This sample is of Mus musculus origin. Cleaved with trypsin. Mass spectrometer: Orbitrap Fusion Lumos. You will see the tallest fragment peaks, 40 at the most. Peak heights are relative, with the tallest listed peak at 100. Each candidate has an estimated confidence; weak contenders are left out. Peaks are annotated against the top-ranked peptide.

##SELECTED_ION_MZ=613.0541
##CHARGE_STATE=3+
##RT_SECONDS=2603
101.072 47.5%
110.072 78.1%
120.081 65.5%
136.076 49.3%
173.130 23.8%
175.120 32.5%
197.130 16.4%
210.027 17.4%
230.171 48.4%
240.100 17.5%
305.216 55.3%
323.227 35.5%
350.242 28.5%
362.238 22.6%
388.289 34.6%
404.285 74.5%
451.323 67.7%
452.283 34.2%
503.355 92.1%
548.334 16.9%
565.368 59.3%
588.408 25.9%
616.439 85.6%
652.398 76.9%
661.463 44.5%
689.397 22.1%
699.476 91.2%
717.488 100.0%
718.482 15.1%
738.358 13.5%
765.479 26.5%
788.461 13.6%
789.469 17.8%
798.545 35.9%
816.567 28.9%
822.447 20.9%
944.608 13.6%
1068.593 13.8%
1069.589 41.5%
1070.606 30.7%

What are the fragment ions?
451.32 y1 +K[TMTpro], 565.37 y2 +N, 652.40 y3 +S, 765.48 y4 +L, 404.29 b1 +[TMTpro]-V, 503.36 b2 +V, 616.44 b3 +I, 717.49 b4 +T, 944.61 b6 +VQ, 548.33 y2-NH3, 699.48 b4-H2O, 798.55 b5-H2O, 101.07 immonium Q, 305.22 whole tag

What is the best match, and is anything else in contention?
[TMTpro]-VVITVQQLSNK[TMTpro]
How sure: confident, 99%

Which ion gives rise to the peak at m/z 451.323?
The peak at m/z 451.323 comes from y1, that is, the last residue (K), charge 1+.

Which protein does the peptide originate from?
Rab GTPase-activating protein 1-like (Rabgap1l, A6H6A9), residues 313 to 323.

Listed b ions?
b1, b2, b3, b4 and b6.